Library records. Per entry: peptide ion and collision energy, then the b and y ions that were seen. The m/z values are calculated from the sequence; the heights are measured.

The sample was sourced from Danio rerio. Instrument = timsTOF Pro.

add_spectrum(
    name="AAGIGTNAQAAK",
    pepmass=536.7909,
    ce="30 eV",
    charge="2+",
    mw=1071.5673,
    peak_mz=np.array([760.395, 656.336, 289.187, 200.103, 417.246, 471.256, 488.283, 370.208, 930.500, 218.150, 703.373, 602.326, 585.299, 1001.537, 873.479]),
    intensity=np.array([100, 62, 55, 52, 49, 41, 41, 40, 40, 39, 37, 36, 33, 29, 24]),
    annotation=["y8", "b8", "y3", "b3", "y4", "b6", "y5", "b5", "y10", "y2", "y7", "y6", "b7", "y11", "y9"]
)

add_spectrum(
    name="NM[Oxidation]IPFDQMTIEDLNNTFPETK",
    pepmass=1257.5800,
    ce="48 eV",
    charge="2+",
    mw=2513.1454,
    peak_mz=np.array([474.256, 375.170, 262.086, 862.376, 1094.464, 722.372, 1307.611, 619.291, 1063.542, 836.415, 950.458, 472.222, 621.324, 734.318, 1178.569, 1336.591, 993.417]),
    intensity=np.array([100, 88, 87, 82, 63, 59, 49, 48, 38, 35, 26, 25, 25, 19, 18, 12, 10]),
    annotation=["y4", "b3", "b2", "b7", "b9", "y6", "y11", "b5", "y9", "y7", "y8", "b4", "y5", "b6", "y10", "b11", "b8"]
)

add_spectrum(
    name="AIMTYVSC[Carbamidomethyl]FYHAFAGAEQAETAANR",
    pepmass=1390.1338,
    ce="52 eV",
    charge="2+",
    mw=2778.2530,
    peak_mz=np.array([417.217, 860.422, 732.363, 661.326, 532.284, 679.348, 1543.725, 1236.543, 360.199, 989.465, 766.380, 1335.629, 1406.666]),
    intensity=np.array([100, 86, 58, 54, 40, 40, 35, 33, 21, 21, 19, 16, 16]),
    annotation=["b4", "y8", "y7", "y6", "y5", "b6", "y15", "b10", "y3", "y9", "b7", "y13", "y14"]
)